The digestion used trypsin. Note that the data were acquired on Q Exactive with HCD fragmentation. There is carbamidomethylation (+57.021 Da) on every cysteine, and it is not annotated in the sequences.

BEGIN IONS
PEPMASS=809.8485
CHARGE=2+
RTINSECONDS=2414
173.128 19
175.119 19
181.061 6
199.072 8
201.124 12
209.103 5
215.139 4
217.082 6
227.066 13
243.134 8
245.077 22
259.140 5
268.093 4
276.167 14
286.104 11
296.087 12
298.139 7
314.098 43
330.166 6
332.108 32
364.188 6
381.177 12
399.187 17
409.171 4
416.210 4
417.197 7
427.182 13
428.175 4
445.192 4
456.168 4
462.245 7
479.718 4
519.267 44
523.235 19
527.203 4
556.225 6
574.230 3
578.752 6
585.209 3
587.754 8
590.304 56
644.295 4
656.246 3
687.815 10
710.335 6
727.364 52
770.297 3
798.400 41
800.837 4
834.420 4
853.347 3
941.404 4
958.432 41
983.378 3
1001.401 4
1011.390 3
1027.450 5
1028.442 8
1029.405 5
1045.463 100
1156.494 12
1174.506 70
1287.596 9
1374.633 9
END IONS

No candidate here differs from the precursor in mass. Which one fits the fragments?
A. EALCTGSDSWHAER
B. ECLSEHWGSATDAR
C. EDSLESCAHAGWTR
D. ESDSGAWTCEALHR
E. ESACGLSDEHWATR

EDSLESCAHAGWTR (C). The matched b and y ions number 1 for A, 1 for B, 21 for C, 5 for D and 3 for E.

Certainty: confident
What each peak is: 175.119 (y1), 276.167 (y2), 462.245 (y3), 519.267 (y4), 590.304 (y5), 727.364 (y6), 798.400 (y7), 958.432 (y8), 479.718 (y8^2), 1045.463 (y9), 523.235 (y9^2), 1174.506 (y10), 587.754 (y10^2), 1287.596 (y11), 644.295 (y11^2), 1374.633 (y12), 687.815 (y12^2), 245.077 (b2), 332.108 (b3), 445.192 (b4), 574.230 (b5), 259.140 (y2-17), 710.335 (y6-17), 941.404 (y8-17), 1027.450 (y9-18), 1028.442 (y9-17), 1156.494 (y10-18), 578.752 (y10-18^2), 227.066 (b2-18), 314.098 (b3-18), 427.182 (b4-18), 556.225 (b5-18), 1011.390 (b9-18), 217.082 (a2), 417.197 (a4), 800.837 (p-18^2), 173.128 (int(SL-28)), 201.124 (int(SL)), 209.103 (int(AH)), 215.139 (int(LE-28)), 243.134 (int(LE)), 330.166 (int(SLE)), 456.168 (int(SCAH))